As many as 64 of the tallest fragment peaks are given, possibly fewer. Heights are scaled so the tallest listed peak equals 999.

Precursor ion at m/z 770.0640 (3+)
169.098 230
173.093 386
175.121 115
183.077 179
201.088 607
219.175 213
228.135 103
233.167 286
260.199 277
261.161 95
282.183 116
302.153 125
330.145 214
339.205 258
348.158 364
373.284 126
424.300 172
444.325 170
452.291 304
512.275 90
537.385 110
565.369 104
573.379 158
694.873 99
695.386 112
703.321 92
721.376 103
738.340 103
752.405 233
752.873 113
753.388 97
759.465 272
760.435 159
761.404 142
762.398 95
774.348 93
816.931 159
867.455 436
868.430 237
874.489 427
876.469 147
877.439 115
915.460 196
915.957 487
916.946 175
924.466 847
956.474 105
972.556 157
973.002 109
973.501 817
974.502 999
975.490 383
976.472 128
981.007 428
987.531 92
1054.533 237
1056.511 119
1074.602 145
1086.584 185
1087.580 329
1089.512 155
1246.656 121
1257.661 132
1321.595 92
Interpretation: EAFLNTEDK(me)GDSLDSVEALIK
How sure: fair, 65%
Other possibilities: EAFLNTED(me)KGDSLDSVEALIK [speculative, 20%]; other [speculative, 15%]
From protein: Spectrin alpha chain, non-erythrocytic 1 (SPTAN1, Q13813) | Protein positions: 1465-1485 | Precursor neutral mass: 2307.170 Da
What each peak is for the first candidate: 260.199 -> y2 +IK, 373.284 -> y3 +L, 444.325 -> y4 +A, 759.465 -> y7 +SVE, 874.489 -> y8 +D, 1074.602 -> y10 +SL, 1246.656 -> y12 +GD, 694.873 -> y13²⁺ +K(me), 752.405 -> y14²⁺ +D, 816.931 -> y15²⁺ +E, 867.455 -> y16²⁺ +T, 924.466 -> y17²⁺ +N, 981.007 -> y18²⁺ +L, 1054.533 -> y19²⁺ +F, 201.088 -> b2 +EA, 348.158 -> b3 +F, 1321.595 -> b12, 915.460 -> y17-H2O²⁺, 915.957 -> y17-NH3²⁺, 183.077 -> b2-H2O, 330.145 -> b3-H2O, 173.093 -> a2, 228.135 -> internal LN, 233.167 -> internal FL-CO, 261.161 -> internal FL

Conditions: The sample is from Homo sapiens. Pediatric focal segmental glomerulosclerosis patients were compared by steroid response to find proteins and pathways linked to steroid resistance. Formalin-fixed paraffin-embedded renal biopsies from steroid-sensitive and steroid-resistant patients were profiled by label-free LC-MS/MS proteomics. Conditions of this sample: material: kidney biopsy, formalin-fixed paraffin-embedded; clinical group: focal segmental glomerulosclerosis (children). The protein sample was treated with trypsin for digestion. Spectra were acquired by HCD fragmentation; the instrument was Q Exactive HF.